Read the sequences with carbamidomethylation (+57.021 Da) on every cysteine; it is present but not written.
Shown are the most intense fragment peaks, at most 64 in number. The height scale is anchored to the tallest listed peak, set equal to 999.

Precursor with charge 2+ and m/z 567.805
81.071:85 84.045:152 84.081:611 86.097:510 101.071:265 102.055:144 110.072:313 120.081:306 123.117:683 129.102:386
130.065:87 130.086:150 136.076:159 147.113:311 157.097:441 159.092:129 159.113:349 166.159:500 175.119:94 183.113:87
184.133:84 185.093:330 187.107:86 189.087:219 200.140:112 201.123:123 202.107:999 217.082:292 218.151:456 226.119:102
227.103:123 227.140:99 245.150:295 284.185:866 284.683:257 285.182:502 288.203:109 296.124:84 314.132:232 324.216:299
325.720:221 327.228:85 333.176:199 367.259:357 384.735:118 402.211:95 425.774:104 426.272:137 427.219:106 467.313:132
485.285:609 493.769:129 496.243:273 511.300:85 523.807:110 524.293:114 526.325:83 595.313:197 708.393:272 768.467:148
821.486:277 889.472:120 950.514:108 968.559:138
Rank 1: SPQ[Deamidated]LLVYDAK
Probability correct: 99%
PTMs: deamidation on Q3; Chemical formula: C52H83N11O17; Theoretical neutral mass: 1133.5968 Da; Matched intensity: 35%; Bond coverage: 9 of 9; Source protein: Ig kappa chain V-V region MOPC 149 (P01636); Protein positions: 43-52; Taxon: Mus musculus; Neutral mass: 1133.595 Da
Peak identities: 84.081 K-NH3 immonium, 86.097 L/I immonium, 129.102 y1-H2O, 130.086 y1-NH3, 136.076 Y immonium, 147.113 y1, 157.097 a2, 185.093 b2, 200.140 y2-H2O, 201.123 y2-NH3, 218.151 y2, 296.124 b3-H2O, 314.132 b3, 333.176 y3, 427.219 b4, 496.243 y4, 524.293 y9^2, 595.313 y5, 708.393 y6, 821.486 y7, 950.514 y8

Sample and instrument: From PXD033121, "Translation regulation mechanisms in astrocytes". The sample under study is from Mus musculus. The peptides result from digestion with trypsin. Note that the data were acquired on Q Exactive HF with HCD fragmentation.